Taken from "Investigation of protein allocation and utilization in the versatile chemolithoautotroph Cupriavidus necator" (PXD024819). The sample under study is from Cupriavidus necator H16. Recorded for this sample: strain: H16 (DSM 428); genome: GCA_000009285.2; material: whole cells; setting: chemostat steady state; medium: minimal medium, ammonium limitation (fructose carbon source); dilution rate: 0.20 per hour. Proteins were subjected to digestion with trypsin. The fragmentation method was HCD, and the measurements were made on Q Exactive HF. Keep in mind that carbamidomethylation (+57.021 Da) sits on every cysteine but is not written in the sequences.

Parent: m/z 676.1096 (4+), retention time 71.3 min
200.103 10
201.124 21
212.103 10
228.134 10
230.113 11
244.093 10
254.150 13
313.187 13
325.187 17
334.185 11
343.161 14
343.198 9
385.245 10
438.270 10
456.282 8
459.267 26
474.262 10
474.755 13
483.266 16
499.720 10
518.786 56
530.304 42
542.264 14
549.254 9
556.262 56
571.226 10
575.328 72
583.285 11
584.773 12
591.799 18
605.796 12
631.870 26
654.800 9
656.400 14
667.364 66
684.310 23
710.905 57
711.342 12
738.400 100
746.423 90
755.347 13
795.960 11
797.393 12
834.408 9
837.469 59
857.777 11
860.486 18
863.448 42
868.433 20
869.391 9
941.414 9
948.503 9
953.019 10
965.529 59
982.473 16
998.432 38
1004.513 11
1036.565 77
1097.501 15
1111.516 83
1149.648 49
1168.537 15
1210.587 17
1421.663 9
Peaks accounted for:
200.103 int. AQ
201.124 int. SI
212.103 int. AAS-18
228.134 b3
230.113 int. AAS
244.093 int. NE
313.187 int. LAQ
334.185 y6(2+)
343.161 b4
343.198 int. AASI
385.245 int. ASIL
459.267 y4
474.755 y9-17(2+)
483.266 y9(2+)
518.786 y10(2+)
530.304 y5
556.262 b11(2+)
575.328 y11(2+)
605.796 b12(2+)
631.870 y12(2+)
667.364 y6
684.310 b7
710.905 y14(2+)
711.342 b15-18(2+)
738.400 y7
746.423 y15(2+)
795.960 y16(2+)
797.393 b8
837.469 y8
860.486 y17(2+)
863.448 y26(3+)
868.433 b9
948.503 y9-17
953.019 y19(2+)
965.529 y9
982.473 b10
1036.565 y10
1111.516 b11
1149.648 y11
1210.587 b12
Best match: IGGDFGHLANEVAASILAQVAHAGLNR
How sure: confident, 99%
Modifications: none
Calculated mass: 2700.4096 Da
Backbone bonds with an ion: 19 of 26
Protein match: MBL fold metallo-hydrolase (phnP, Q0KCC4)
Protein positions: 189-215
Protein's organism: Cupriavidus necator
Measured neutral mass: 2700.409 Da
Order not shown by the fragments: F5-H7, A14-S15, G24-R27